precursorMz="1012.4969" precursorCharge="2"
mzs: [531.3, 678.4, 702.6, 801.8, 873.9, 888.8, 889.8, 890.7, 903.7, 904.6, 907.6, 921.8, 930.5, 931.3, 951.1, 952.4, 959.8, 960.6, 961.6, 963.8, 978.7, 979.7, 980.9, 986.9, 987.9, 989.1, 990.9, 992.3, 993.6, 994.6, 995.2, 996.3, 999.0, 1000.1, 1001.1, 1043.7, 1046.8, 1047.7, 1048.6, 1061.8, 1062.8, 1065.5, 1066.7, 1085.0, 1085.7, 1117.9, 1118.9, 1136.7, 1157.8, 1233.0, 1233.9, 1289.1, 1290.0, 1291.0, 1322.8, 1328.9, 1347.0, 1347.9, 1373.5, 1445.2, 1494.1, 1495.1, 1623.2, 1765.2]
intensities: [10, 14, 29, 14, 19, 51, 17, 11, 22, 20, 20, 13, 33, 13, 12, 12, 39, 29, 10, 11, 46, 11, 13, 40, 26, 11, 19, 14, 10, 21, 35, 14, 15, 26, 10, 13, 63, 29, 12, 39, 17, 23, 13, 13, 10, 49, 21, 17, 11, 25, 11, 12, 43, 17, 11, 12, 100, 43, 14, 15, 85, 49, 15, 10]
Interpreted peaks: 702.6 (y6), 801.8 (y7 +V), 888.8 (y8 +S), 959.8 (y9 +A), 1046.8 (y10 +S), 1117.9 (y11 +A), 1233.0 (y12 +D), 1290.0 (y13 +G), 1347.0 (y14 +G), 1494.1 (y15 +F), 1623.2 (y16 +E), 531.3 (b5), 678.4 (b6 +F), 907.6 (b9 +GGD), 978.7 (b10 +A), 1065.5 (b11 +S), 1136.7 (b12 +A), 1322.8 (b14 +SV), 1765.2 (b18), 1328.9 (y14-H2O), 889.8 (y8+i), 979.7 (b10+i), 1047.7 (y10+i), 1066.7 (b11+i), 1118.9 (y11+i), 1233.9 (y12+i), 1291.0 (y13+i), 1347.9 (y14+i), 1495.1 (y15+i)
Best candidate: ANDTEFGGDASASVTELVLK
Certainty: confident, 99%
Molecular formula: C86H138N22O34
Calculated monoisotopic mass: 2022.9746 Da
Mass error: +2.3 ppm
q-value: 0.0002
Measured neutral mass: 2022.979 Da
Order not fixed by the main ion series: A1-T4, T15-V18, L19-K20

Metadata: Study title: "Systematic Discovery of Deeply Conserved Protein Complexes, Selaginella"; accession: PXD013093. Sampled organism(s): Selaginella moellendorffii. Sample conditions: run type: fraction series; material: green tissue; extract: native protein extract, size exclusion chromatography; fraction: SEC fraction 12. enzyme=trypsin. Measurements were performed with Orbitrap Fusion Lumos as the instrument. Fragment m/z values are accurate only to about 0.5.